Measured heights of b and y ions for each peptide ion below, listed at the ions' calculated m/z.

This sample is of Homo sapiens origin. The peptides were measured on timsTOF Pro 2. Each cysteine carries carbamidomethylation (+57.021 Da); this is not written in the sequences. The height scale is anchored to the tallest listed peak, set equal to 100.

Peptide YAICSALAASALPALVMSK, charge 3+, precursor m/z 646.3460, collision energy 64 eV
183.096 23 y3^2
234.145 49 y2
235.108 46 b2
348.192 20 b3
365.185 35 y3
373.217 50 y7^2
464.254 22 y4
508.222 31 b4
577.338 52 y5
595.254 16 b5
636.373 15 y13^2
648.375 27 y6
666.292 74 b6
745.428 100 y7
779.376 29 b7
850.413 17 b8
858.512 17 y8
921.450 17 b9
929.549 7 y9
1016.581 7 y10
1158.655 11 y12

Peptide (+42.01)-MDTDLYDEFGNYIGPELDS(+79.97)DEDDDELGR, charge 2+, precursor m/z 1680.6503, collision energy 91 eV
232.140 23 y2
289.085 35 b2
345.224 48 y3
390.133 41 b3
474.267 65 y4
505.160 100 b4
589.294 27 y5
618.244 15 b5
704.321 44 y6
781.307 52 b6
819.348 13 y7
896.334 27 b7
948.391 7 y8
1025.377 18 b8
1172.445 44 b9
1229.467 31 b10
1343.510 29 b11
1345.443 44 y11
1458.527 14 y12
1506.573 36 b12
1587.569 17 y13
1619.657 29 b13
1676.678 15 b14
1684.622 16 y14
1741.644 39 y15
1854.728 17 y16

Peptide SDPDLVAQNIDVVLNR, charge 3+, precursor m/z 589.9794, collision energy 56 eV
175.119 27 y1
203.066 29 b2
289.162 35 y2
402.246 41 y3
415.146 22 b4
501.314 100 y4
528.230 42 b5
600.383 47 y5
627.298 26 b6
698.336 19 b7
715.410 78 y6
783.436 23 y14^2
826.394 15 b8
828.494 45 y7
942.537 30 y8
1070.595 19 y9
1141.632 10 y10
1240.701 14 y11
1468.812 19 y13

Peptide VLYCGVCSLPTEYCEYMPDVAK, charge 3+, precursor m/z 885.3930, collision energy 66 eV
218.150 47 y2
317.218 83 y3
376.223 46 b3
432.245 38 y4
529.298 100 y5
536.254 58 b4
593.275 58 b5
638.273 52 y10^2
660.339 35 y6
692.344 21 b6
801.844 48 y13^2
823.402 62 y7
852.374 29 b7
939.406 65 b8
952.444 34 y8
1052.490 16 b9
1112.475 69 y9
1250.591 32 b11
1275.538 45 y10
1404.581 21 y11
1505.629 43 y12
1542.697 15 b13
1602.682 30 y13